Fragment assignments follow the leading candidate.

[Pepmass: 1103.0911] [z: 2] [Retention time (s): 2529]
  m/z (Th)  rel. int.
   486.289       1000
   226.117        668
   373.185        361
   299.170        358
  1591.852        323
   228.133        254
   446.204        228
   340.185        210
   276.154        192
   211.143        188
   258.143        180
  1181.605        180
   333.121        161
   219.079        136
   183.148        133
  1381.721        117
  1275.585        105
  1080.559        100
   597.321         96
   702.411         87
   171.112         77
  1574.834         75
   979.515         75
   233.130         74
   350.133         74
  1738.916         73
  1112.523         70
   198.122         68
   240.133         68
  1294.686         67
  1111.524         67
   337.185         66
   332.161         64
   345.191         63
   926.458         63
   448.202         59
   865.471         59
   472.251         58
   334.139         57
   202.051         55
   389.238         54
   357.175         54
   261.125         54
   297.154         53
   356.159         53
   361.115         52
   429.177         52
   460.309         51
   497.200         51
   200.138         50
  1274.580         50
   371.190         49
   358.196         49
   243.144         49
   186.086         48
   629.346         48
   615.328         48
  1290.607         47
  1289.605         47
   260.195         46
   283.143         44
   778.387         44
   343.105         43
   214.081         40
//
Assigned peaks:
  171.112 b(2)
  260.195 y(2)
  460.309 y(4)
  702.411 y(6)
  865.471 y(7)
  979.515 y(8)
  1080.559 y(9)
  1181.605 y(10)
  1294.686 y(11)
  1381.721 y(12)
  1574.834 y(14)-17
  1591.852 y(14)
  1738.916 y(15)
Candidate: VAAPQFPLSLTTNYNQSLLK
Conf.: 99%
Competing matches: nothing close
Monoisotopic mass: 2204.1841 Da
Measured neutral mass: 2204.168 Da

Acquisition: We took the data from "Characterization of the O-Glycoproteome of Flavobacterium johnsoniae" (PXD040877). The sample analysed here came from Flavobacterium johnsoniae UW101. The sample: strain: UW101; material: soluble fraction; extract: SDS-PAGE gel bands, trypsin digest. Proteolysis was carried out with trypsin. MS used: Orbitrap Fusion Lumos.